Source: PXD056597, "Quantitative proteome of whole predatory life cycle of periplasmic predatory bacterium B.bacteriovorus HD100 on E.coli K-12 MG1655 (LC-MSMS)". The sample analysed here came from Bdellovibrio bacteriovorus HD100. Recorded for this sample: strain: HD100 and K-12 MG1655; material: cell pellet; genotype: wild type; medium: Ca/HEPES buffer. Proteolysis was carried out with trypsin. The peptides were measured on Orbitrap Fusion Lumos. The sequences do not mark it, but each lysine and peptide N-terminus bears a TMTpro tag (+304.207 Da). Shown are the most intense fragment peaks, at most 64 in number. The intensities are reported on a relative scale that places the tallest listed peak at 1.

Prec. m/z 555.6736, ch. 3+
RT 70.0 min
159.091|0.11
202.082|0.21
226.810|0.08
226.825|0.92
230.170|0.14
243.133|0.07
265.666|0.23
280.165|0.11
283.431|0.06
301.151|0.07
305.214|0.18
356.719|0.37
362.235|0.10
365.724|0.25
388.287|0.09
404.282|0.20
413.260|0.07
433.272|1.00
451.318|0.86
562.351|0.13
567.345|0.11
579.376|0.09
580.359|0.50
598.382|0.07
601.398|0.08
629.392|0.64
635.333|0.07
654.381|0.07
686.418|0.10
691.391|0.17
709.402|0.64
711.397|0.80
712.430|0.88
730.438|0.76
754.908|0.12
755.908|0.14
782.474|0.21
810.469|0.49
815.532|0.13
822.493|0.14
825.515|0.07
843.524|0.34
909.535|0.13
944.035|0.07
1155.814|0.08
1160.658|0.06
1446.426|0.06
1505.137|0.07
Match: GAPVTLIEEK
How sure: firm
Modified residues: only the fixed ones
Chemical formula: C63[13C]14H131N13[15N]4O22
Theoretical neutral mass: 1664.0006 Da
Precursor mass error: -1.0 ppm
Matched intensity: 54%
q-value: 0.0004
Source protein: Uncharacterized protein (Bd1179, Q6MNR0)
Protein positions: 34-43
Order not shown by the fragments: P3-V4
Identified fragments:
- 451.318: y1
- 580.359: y2
- 709.402: y3
- 822.493: y4
- 362.235: b1
- 433.272: b2
- 629.392: b4
- 730.438: b5
- 843.524: b6
- 562.351: y2-H2O
- 691.391: y3-H2O
- 712.430: b5-H2O
- 825.515: b6-H2O
- 601.398: a4
- 815.532: a6
- 243.133: internal IE
- 305.214: whole tag